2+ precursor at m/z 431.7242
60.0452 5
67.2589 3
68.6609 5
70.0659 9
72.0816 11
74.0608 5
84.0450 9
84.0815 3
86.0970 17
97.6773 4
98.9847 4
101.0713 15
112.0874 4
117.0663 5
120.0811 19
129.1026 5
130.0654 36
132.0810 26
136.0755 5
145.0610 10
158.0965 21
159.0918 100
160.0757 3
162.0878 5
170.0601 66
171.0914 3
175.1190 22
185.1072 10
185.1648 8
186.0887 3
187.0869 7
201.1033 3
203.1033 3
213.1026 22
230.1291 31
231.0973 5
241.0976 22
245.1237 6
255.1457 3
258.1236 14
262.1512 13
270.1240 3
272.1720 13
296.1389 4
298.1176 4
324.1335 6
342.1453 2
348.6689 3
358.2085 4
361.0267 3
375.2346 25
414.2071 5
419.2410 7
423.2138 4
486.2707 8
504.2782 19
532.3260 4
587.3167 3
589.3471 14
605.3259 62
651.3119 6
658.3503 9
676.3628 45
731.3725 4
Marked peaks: 159.09 [immonium W]; 605.33 [y5]; 676.36 [y6]; 230.13 [a2]; 375.23 [y3]; 175.12 [y1]; 504.28 [y4]; 86.10 [immonium L/I]; 258.12 [b2]; 262.15 [y2]; 658.35 [y6-H2O]; 84.05 [immonium E-H2O]; 486.27 [y4-H2O]; 245.12 [y2-NH3]; 60.05 [immonium S]; 74.06 [immonium T]; 231.10 [internal TE]; 358.21 [y3-NH3]; 423.21 [p-NH3++]; 112.09 [immonium R-NH3]; 203.10 [internal TE-CO]; 587.32 [y5-H2O]
Plausible peptides:
1) WATELSR: 99%
Chemical formula: C38H59N11O12
Monoisotopic mass: 861.4345 Da
Precursor mass error: -0.7 ppm
Intensity explained: 50%
Cleavages seen: 6 of 6
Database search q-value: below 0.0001
Taxon: Leishmania tarentolae
Neutral mass: 861.434 Da
Order not shown by the fragments: none

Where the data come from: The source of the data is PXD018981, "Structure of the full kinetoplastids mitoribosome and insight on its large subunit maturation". The study covers Leishmania tarentolae and Trypanosoma cruzi cruzi. Proteins were proteolysed with trypsin. Instrument used: Q Exactive. Fragmentation used: HCD.